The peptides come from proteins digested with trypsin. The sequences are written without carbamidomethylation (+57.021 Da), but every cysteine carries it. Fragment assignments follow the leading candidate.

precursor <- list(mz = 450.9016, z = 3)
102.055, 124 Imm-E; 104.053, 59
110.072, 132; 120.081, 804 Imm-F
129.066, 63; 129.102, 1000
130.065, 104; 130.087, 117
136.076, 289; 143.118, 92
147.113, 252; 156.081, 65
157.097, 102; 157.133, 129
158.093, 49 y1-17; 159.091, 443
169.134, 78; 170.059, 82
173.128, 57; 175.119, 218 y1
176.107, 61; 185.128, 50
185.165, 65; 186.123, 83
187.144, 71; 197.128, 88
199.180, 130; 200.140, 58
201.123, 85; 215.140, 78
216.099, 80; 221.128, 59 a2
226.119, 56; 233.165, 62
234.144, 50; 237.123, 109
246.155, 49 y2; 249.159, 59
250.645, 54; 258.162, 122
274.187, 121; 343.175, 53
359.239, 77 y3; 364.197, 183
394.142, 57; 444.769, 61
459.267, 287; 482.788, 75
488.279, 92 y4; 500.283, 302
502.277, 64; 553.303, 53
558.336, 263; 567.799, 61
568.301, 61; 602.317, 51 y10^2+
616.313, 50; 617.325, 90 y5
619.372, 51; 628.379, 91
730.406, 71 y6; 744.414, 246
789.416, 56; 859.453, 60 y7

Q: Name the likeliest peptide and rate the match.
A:
1. FTDKEIEELAR, 99%